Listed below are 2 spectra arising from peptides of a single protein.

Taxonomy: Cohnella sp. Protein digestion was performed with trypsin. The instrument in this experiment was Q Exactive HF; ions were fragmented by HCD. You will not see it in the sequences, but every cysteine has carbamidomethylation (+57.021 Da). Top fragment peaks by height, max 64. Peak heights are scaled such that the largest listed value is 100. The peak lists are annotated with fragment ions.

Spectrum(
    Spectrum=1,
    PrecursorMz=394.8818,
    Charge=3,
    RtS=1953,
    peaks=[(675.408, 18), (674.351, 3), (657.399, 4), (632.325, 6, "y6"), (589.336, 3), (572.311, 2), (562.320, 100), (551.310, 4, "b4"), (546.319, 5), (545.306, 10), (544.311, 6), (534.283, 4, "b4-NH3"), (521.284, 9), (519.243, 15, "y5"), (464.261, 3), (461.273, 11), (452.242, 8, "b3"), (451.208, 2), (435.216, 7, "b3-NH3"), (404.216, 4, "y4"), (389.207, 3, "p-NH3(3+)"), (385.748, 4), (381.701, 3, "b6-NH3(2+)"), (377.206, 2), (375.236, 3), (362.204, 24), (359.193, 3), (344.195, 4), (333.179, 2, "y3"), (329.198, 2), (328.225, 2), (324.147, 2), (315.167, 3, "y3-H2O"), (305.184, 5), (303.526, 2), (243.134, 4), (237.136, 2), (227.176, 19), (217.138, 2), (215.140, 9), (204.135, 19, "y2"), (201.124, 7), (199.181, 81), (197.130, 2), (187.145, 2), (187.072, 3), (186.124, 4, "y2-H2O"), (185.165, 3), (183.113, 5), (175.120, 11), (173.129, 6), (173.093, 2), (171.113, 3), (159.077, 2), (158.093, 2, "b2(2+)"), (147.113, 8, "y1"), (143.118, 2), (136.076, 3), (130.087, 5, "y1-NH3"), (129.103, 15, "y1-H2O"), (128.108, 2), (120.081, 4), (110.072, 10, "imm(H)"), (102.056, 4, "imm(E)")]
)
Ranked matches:
#1 KWHVIDAEGK, 99%

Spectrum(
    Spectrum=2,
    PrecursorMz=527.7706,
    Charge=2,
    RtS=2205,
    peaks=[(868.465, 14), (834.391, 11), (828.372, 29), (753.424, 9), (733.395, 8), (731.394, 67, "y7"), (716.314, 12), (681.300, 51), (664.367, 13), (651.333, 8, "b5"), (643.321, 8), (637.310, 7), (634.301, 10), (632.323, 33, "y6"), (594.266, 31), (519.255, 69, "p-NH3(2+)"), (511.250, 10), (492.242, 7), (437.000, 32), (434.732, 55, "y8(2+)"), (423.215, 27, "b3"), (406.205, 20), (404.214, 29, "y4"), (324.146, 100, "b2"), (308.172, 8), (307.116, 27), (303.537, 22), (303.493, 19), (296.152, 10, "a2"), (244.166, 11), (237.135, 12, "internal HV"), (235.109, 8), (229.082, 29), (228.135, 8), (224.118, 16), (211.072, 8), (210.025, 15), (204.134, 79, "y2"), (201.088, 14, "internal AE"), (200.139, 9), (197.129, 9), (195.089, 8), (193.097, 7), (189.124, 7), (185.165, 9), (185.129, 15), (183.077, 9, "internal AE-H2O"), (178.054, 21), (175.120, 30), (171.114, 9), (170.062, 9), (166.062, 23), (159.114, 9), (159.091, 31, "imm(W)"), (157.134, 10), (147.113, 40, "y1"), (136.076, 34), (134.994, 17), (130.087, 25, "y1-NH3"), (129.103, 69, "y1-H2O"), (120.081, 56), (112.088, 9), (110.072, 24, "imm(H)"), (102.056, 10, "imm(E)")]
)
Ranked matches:
#1 WHVIDAEGK, 99%

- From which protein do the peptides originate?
  Large ribosomal subunit protein uL13 (rplM, A0ABT6T9B7, Cohnella hashimotonis).

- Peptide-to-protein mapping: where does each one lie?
  KWHVIDAEGK (15-24), WHVIDAEGK (16-24).

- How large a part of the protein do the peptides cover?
  7% coverage, from 10 of 145 residues.